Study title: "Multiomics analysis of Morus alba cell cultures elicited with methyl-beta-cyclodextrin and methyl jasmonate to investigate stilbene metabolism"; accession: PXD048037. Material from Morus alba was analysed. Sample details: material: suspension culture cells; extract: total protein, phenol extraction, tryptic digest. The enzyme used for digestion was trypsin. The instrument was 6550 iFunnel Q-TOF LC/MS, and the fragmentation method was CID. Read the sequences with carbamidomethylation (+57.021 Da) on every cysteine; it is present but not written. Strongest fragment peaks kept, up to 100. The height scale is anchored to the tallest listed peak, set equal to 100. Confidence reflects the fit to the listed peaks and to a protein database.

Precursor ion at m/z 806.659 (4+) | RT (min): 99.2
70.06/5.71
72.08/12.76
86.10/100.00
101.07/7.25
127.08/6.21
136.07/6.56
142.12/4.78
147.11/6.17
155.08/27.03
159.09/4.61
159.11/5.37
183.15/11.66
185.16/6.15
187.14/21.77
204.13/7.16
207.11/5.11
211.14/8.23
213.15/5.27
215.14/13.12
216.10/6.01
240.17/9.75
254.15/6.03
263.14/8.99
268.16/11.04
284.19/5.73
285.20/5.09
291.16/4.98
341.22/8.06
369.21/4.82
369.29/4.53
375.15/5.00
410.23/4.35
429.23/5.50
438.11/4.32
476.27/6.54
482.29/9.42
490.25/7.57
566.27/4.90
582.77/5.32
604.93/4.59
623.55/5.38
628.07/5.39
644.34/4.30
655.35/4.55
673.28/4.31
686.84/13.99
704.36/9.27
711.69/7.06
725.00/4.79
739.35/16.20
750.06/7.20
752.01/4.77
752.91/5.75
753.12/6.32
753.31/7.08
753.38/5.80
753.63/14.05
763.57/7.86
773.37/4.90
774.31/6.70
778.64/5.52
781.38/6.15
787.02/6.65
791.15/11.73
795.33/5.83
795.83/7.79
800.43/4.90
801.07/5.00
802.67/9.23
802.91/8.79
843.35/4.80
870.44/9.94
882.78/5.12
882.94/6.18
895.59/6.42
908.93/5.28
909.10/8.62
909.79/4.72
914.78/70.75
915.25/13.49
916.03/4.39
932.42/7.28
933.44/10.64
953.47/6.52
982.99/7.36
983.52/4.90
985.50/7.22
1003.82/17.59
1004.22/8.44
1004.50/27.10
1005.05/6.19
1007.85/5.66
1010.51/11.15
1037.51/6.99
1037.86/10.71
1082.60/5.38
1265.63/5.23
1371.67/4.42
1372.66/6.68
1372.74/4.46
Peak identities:
870.44	y8
983.52	y9
1082.60	y10
1265.63	y22^2
1371.67	y24^2
914.78	y24^3
1003.82	y27^3
1037.51	y28^3
215.14	b2
369.21	b4
482.29	b5
985.50	b10
933.44	b17^2
254.15	b3-H2O
187.14	a2
341.22	a4
268.16	int GPI
70.06	immonium P
72.08	immonium V
86.10	immonium L/I
101.07	immonium Q
Peptide candidates:
- LTGPIPDSFGEFRGEDFYLVLSHNQLSGK: highly likely, 90%
Modifications: none
Molecular formula: C147H219N37O45
Monoisotopic mass: 3222.5986 Da
Bond coverage: 10 of 28
Source protein: Polygalacturonase inhibitor (L484_028058, W9SID6)
Measured neutral mass: 3222.607 Da
Residues the ladder does not order: G3-P4, P6-D7, S8-G10, E11-F17, Y18-L19, S22-K29